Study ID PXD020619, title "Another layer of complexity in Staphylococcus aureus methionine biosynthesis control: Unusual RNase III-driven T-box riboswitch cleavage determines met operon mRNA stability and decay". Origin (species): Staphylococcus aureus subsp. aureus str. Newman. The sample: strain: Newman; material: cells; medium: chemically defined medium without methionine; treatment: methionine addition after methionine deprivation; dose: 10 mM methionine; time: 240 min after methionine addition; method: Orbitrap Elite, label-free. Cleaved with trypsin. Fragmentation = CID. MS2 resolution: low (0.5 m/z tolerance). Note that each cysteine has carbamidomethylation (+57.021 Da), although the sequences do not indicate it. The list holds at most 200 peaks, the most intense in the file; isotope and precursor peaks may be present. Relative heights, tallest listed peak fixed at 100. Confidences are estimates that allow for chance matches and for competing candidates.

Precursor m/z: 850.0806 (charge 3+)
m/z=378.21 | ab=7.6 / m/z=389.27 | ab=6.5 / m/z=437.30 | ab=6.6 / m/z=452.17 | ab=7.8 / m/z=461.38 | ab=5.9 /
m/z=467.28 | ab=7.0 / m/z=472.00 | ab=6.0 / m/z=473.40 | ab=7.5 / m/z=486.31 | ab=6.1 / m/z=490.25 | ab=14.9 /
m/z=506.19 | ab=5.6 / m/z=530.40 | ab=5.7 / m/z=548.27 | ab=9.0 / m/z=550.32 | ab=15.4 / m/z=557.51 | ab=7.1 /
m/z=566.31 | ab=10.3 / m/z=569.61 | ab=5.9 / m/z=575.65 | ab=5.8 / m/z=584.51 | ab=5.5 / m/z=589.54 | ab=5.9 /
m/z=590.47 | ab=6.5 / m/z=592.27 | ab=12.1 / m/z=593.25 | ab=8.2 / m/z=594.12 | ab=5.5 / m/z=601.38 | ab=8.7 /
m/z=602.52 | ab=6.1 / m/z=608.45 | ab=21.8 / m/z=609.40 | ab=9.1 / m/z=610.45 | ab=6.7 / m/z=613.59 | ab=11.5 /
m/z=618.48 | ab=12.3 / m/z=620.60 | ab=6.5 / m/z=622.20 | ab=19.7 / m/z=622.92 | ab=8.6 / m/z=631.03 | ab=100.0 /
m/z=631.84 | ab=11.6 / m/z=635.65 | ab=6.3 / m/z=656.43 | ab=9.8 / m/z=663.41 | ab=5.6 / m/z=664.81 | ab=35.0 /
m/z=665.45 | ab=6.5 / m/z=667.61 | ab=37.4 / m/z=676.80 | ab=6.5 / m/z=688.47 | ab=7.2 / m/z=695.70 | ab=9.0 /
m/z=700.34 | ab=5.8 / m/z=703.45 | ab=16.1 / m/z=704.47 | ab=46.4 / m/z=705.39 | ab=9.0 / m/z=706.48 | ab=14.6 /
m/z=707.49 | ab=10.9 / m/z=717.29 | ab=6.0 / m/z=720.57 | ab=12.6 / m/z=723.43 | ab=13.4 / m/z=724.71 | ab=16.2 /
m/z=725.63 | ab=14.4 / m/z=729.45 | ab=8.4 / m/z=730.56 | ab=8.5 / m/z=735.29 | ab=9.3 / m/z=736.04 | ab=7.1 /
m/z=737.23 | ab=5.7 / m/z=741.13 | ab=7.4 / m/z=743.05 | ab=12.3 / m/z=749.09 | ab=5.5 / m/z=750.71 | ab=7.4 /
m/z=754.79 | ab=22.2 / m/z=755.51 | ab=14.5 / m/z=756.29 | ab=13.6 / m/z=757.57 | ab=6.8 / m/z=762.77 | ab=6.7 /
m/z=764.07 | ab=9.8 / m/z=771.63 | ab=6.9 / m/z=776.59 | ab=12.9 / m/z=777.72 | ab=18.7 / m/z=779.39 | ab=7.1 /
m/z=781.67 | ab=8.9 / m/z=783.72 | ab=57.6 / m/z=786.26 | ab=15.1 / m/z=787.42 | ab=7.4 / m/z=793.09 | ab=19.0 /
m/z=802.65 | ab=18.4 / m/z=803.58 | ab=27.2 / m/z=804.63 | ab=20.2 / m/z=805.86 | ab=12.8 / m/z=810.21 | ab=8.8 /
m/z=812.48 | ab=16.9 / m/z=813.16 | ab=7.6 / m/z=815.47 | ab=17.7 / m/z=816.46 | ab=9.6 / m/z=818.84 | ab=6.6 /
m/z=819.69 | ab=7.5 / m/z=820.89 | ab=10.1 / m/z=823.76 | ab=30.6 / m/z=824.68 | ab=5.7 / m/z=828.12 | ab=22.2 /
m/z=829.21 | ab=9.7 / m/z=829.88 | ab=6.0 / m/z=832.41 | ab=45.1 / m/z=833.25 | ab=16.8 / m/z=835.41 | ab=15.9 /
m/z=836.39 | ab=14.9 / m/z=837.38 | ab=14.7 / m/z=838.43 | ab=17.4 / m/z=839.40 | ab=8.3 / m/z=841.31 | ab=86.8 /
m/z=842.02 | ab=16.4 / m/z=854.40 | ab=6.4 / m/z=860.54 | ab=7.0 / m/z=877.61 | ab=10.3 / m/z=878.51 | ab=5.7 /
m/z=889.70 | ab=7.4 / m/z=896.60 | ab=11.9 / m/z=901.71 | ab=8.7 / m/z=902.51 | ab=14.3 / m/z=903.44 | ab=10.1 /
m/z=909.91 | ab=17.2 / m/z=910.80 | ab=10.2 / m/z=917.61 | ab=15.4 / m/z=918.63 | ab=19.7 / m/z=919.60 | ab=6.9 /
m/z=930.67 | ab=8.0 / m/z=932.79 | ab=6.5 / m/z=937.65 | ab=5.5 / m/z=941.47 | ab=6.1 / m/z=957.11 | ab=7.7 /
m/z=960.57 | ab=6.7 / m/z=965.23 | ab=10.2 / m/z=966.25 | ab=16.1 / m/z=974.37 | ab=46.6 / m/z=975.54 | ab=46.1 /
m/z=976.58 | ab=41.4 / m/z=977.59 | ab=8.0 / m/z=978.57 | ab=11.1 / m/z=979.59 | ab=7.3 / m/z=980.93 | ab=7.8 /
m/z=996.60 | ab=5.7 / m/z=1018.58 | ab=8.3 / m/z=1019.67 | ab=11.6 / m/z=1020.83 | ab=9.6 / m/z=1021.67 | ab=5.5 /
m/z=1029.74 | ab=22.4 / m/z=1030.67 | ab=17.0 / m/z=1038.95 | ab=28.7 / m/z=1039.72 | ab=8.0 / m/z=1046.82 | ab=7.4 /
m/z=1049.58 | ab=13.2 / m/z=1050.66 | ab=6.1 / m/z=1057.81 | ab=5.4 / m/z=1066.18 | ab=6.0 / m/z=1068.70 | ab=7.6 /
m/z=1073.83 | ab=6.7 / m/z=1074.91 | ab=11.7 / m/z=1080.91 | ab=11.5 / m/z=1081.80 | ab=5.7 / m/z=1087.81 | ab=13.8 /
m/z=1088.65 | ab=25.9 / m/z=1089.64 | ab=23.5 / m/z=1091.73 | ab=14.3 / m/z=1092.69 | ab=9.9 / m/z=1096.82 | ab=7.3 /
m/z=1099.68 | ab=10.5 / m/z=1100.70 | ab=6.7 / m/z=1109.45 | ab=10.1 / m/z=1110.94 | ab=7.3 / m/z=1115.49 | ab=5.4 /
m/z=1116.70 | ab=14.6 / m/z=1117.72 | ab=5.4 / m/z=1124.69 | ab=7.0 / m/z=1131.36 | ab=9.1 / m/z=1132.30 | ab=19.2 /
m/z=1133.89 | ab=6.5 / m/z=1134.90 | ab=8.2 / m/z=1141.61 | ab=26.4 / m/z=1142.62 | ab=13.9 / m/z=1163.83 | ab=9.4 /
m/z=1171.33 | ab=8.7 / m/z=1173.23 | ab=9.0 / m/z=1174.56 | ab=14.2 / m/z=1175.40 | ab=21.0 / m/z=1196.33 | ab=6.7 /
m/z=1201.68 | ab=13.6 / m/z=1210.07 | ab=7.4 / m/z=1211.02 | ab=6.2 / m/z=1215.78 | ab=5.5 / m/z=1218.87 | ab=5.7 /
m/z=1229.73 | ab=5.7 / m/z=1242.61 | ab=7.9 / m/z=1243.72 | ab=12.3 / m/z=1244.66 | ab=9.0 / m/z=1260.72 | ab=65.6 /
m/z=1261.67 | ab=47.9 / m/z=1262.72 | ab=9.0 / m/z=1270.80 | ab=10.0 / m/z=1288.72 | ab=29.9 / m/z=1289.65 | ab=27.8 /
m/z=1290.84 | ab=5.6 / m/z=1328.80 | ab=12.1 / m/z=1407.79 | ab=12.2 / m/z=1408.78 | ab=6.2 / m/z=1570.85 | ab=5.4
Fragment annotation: 389.27: y4 | 490.25: y5 | 618.48: y6 | 755.51: y7 | 902.51: y8 | 1049.58: y9 | 1163.83: y10 | 1260.72: y11 | 631.03: y11²⁺ | 1407.79: y12 | 704.47: y12²⁺ | 1570.85: y13 | 786.26: y13²⁺ | 909.91: y15²⁺ | 974.37: y16²⁺ | 1131.36: y19²⁺ | 1174.56: y20²⁺ | 783.72: y20³⁺ | 730.56: b7 | 877.61: b8 | 978.57: b9 | 1141.61: b10 | 1288.72: b11 | 823.76: b14²⁺ | 966.25: b16²⁺ | 1080.91: b18²⁺ | 1173.23: b20²⁺ | 1201.68: b21²⁺ | 960.57: b9-H2O | 878.51: b8 M+1 | 903.44: y8 M+1 | 979.59: b9 M+1 | 1050.66: y9 M+1 | 1142.62: b10 M+1 | 1261.67: y11 M+1 | 1289.65: b11 M+1 | 1408.78: y12 M+1
Peptide candidates:
  LSSGKEQFTYFPNFFHQTGQGK (prob. 99%)
PTMs: none | Theoretical neutral mass: 2547.2183 Da | Mass error: +0.7 ppm | Matched intensity: 29% | Bond coverage: 17 of 21 | Protein: Lipoteichoic acid synthase (ltaS, Q99VQ4) | Residues whose order the peaks leave open: L1-S2, G4-E6, G19-Q20